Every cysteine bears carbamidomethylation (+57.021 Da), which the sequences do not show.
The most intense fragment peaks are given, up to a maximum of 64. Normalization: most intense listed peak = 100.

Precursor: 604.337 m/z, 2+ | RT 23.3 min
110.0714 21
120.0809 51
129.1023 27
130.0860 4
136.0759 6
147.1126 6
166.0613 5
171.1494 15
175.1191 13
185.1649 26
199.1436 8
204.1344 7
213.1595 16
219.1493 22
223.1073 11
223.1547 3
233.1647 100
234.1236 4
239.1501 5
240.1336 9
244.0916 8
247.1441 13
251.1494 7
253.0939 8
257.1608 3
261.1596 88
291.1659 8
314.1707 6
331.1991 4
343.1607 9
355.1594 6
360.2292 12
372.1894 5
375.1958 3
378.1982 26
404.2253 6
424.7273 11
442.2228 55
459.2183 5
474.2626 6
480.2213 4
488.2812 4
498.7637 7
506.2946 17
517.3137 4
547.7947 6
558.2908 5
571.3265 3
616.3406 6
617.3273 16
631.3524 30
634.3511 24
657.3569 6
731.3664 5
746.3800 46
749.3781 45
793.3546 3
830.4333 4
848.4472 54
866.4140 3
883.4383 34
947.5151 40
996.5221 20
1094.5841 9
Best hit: IFVVDQKSSGK
Reliability: 99%
Mods: none
Explained intensity: 64%
Bond coverage: 10 of 10
Order not fixed by the main ion series: none
Interpreted peaks:
* 147.1126 = y1
* 204.1344 = y2
* 291.1659 = y3
* 378.1982 = y4
* 506.2946 = y5
* 634.3511 = y6
* 749.3781 = y7
* 375.1958 = y7²⁺
* 848.4472 = y8
* 424.7273 = y8²⁺
* 947.5151 = y9
* 474.2626 = y9²⁺
* 1094.5841 = y10
* 547.7947 = y10²⁺
* 261.1596 = b2
* 360.2292 = b3
* 129.1023 = y1-H2O
* 130.0860 = y1-NH3
* 488.2812 = y5-H2O
* 616.3406 = y6-H2O
* 617.3273 = y6-NH3
* 731.3664 = y7-H2O
* 830.4333 = y8-H2O
* 233.1647 = a2
* 171.1494 = internal VV-CO
* 199.1436 = internal VV
* 219.1493 = internal FV-CO
* 244.0916 = internal DQ
* 247.1441 = internal FV
* 257.1608 = internal QK
* 314.1707 = internal VVD
* 343.1607 = internal VDQ
* 372.1894 = internal DQK
* 459.2183 = internal DQKS
* 120.0809 = immonium F

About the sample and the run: Sample conditions: run type: standard. The data were collected using HCD fragmentation. Source: synthetic peptides.